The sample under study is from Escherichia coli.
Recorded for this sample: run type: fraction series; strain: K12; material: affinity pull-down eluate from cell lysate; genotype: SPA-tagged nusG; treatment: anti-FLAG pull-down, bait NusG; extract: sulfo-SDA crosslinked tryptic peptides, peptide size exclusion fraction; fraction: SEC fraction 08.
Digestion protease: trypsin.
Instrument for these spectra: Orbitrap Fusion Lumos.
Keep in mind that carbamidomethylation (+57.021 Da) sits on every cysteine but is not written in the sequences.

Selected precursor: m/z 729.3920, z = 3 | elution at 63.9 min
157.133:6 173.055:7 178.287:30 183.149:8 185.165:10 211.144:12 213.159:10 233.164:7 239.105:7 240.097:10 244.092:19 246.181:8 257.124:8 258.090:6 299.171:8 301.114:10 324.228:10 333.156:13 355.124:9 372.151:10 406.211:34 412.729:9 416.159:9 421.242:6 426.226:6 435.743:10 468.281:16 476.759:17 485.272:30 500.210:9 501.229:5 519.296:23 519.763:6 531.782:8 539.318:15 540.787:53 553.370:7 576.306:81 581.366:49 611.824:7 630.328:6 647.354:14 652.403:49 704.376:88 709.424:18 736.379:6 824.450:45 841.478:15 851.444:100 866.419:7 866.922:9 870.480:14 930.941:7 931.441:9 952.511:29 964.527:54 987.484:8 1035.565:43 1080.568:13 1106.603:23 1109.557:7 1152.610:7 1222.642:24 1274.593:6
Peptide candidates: {"IPISGIAGDQQAALFGQLCVK": "medium, 65%", "PIISGIAGDQQAALFGQLCVK": "very low, 35%"}
Observed mass: 2185.154 Da
Fragment annotation, taking the likeliest candidate:
- 173.055: internal GD
- 183.149: a2
- 211.144: b2
- 244.092: internal DQ
- 246.181: y2
- 257.124: internal QQ
- 299.171: internal GQL
- 301.114: internal GDQ
- 324.228: b3
- 333.156: internal FGQ
- 372.151: internal DQQ
- 406.211: y3
- 426.226: y7^2
- 468.281: b5
- 519.296: y4
- 539.318: internal PISGIA
- 553.370: a6
- 581.366: b6
- 630.328: y5-NH3
- 647.354: y5
- 652.403: b7
- 704.376: y6
- 709.424: b8
- 824.450: b9
- 851.444: y7
- 952.511: b10
- 964.527: y8
- 1035.565: y9
- 1080.568: b11
- 1106.603: y10
- 1222.642: b13